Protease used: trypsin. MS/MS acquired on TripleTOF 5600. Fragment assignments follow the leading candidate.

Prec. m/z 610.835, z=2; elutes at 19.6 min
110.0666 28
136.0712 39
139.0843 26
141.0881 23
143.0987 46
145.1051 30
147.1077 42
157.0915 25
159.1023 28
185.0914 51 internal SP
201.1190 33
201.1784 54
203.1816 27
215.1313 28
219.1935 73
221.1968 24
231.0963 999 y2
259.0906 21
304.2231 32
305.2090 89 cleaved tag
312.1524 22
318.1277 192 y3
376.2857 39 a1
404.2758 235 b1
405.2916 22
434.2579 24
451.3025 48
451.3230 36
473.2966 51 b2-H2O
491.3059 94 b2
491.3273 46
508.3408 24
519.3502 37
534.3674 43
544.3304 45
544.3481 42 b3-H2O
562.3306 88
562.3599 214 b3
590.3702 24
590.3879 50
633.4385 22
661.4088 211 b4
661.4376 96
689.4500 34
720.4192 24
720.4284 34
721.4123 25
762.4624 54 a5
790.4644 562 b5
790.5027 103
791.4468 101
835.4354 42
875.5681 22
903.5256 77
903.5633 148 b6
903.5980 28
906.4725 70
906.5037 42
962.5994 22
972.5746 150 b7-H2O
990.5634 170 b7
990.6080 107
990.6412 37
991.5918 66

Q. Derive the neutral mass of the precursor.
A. It comes to 1219.655 Da, via (m/z − 1.00728) × 2.

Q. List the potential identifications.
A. [+304.2054]-VSAVEISPD (confidence 99%)

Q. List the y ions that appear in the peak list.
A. y2 and y3.

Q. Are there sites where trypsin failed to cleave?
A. Missed cleavages: none.

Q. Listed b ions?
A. b1, b2, b3, b4, b5, b6 and b7.